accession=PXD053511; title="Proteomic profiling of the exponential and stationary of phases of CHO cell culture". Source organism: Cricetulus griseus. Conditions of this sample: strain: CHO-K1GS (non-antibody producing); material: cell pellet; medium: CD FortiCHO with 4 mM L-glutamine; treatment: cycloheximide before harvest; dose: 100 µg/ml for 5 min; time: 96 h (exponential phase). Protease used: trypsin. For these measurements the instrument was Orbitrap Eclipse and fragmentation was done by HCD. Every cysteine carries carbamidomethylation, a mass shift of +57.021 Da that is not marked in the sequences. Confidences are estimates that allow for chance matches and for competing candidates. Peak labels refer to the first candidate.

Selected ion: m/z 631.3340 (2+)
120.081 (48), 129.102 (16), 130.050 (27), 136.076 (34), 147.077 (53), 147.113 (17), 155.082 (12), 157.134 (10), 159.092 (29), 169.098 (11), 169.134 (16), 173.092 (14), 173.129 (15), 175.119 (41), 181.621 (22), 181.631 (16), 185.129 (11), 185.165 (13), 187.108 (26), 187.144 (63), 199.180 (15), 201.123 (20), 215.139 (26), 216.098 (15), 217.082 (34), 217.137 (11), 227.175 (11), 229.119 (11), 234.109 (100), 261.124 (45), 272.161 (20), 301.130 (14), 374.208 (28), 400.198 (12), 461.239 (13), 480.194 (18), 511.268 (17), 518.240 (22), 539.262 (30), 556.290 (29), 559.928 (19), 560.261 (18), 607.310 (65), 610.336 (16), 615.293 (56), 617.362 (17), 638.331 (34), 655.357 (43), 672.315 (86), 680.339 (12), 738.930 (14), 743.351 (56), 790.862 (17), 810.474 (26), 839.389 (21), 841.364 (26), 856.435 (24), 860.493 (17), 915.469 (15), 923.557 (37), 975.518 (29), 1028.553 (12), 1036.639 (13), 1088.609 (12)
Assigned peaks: 129.102 -> a2, 130.050 -> y1-NH3, 136.076 -> Y immonium, 147.077 -> y1, 159.092 -> W immonium, 216.098 -> y2-H2O, 217.082 -> y2-NH3, 234.109 -> y2, 374.208 -> int. PYI, 400.198 -> int. VWN, 461.239 -> int. PYIS, 539.262 -> b5-NH3, 556.290 -> b5, 607.310 -> y5, 638.331 -> b6-NH3, 655.357 -> b6, 915.469 -> b8, 1028.553 -> b9
Best hit: VGVWNVPYISQ
Chance of being right: 99%
Also possible: none
Elemental formula: C60H88N14O16
Backbone bonds with an ion: 5 of 10
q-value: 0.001
Specificity: one end was not made by the enzyme